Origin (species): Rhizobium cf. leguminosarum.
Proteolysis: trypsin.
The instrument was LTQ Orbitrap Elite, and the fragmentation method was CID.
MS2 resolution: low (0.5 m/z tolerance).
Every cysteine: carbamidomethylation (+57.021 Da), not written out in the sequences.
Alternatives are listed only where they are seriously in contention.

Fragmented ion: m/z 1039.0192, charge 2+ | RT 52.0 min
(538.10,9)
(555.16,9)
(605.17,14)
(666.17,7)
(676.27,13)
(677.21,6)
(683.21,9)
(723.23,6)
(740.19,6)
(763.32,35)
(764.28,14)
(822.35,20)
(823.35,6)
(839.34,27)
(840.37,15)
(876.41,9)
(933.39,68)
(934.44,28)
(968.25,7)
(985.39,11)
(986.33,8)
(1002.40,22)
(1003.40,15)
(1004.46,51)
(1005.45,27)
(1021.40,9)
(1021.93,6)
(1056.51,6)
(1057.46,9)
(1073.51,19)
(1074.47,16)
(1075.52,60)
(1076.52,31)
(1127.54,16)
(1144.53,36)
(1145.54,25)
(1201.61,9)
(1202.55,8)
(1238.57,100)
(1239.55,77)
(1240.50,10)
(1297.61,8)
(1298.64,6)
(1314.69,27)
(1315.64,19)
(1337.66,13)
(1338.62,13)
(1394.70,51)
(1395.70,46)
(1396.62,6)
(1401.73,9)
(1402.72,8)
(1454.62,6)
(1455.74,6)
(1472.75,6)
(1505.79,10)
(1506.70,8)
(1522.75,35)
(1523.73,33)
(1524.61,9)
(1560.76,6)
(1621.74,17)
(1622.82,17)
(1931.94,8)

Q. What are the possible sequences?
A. AANQAVQGVYAAGLSASGGDAAK (99%)

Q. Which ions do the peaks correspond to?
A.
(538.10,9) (b6-NH3 or y13²⁺)
(555.16,9) (b6)
(605.17,14) (y7)
(666.17,7) (b7-NH3)
(676.27,13) (y8)
(677.21,6) (y8 iso1)
(683.21,9) (b7)
(723.23,6) (b8-NH3)
(740.19,6) (b8)
(763.32,35) (y9)
(764.28,14) (y9 iso1)
(822.35,20) (b9-NH3)
(823.35,6) (b9-NH3 iso1)
(839.34,27) (b9)
(840.37,15) (b9 iso1)
(876.41,9) (y10)
(933.39,68) (y11)
(934.44,28) (y11 iso1)
(968.25,7) (y21²⁺)
(985.39,11) (b10-NH3)
(986.33,8) (b10-NH3 iso1)
(1002.40,22) (b10)
(1003.40,15) (b10 iso1)
(1004.46,51) (y12)
(1005.45,27) (y12 iso1)
(1021.40,9) (?)
(1021.93,6) (?)
(1056.51,6) (b11-NH3)
(1057.46,9) (y13-H2O)
(1073.51,19) (b11)
(1074.47,16) (?)
(1075.52,60) (y13)
(1076.52,31) (y13 iso1)
(1127.54,16) (b12-NH3)
(1144.53,36) (b12)
(1145.54,25) (b12 iso1)
(1201.61,9) (b13)
(1202.55,8) (b13 iso1)
(1238.57,100) (y14)
(1239.55,77) (y14 iso1)
(1240.50,10) (?)
(1297.61,8) (b14-NH3)
(1298.64,6) (b14-NH3 iso1)
(1314.69,27) (b14)
(1315.64,19) (b14 iso1)
(1337.66,13) (y15)
(1338.62,13) (y15 iso1)
(1394.70,51) (y16)
(1395.70,46) (y16 iso1)
(1396.62,6) (?)
(1401.73,9) (b15)
(1402.72,8) (b15 iso1)
(1454.62,6) (b16-H2O)
(1455.74,6) (b16-NH3)
(1472.75,6) (b16)
(1505.79,10) (?)
(1506.70,8) (?)
(1522.75,35) (y17)
(1523.73,33) (y17 iso1)
(1524.61,9) (?)
(1560.76,6) (?)
(1621.74,17) (y18)
(1622.82,17) (y18 iso1)
(1931.94,8) (?)